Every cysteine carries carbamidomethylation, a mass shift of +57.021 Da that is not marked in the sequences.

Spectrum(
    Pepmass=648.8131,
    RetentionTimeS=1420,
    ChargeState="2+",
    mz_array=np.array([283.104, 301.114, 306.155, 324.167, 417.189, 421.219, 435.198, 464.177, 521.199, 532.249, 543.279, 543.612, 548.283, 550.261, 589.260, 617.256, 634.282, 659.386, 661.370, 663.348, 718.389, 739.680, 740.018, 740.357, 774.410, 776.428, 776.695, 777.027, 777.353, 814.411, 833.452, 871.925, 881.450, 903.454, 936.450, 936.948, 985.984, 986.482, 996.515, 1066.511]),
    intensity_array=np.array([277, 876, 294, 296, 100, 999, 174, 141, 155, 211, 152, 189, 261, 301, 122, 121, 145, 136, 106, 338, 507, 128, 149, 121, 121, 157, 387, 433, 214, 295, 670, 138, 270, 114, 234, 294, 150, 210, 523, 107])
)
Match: DGQYGLIEPHAP
Confidence in the match: 99%
Elemental formula: C58H85N15O19; Share of listed intensity explained: 53%; Backbone bonds with an ion: 7 of 11; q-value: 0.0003; Species: Myxococcus xanthus; Precursor neutral mass: 1295.612 Da; Order taken from the database: D1-Q3, H10-P12
Peak assignments:
* 324.167 = y3
* 421.219 = y4
* 550.261 = y5
* 663.348 = y6
* 776.428 = y7
* 833.452 = y8
* 996.515 = y9
* 301.114 = b3
* 464.177 = b4
* 521.199 = b5
* 634.282 = b6
* 306.155 = y3-H2O
* 532.249 = y5-H2O
* 283.104 = b3-H2O
* 617.256 = b6-NH3
* 435.198 = internal-EPHA

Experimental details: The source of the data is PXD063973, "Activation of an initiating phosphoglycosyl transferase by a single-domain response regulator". The biological source of the sample is Myxococcus xanthus DK 1622. The sample: strain: DK1622 background; material: cells. Proteins were digested with trypsin. Instrument = Orbitrap Exploris 480; fragmentation = HCD.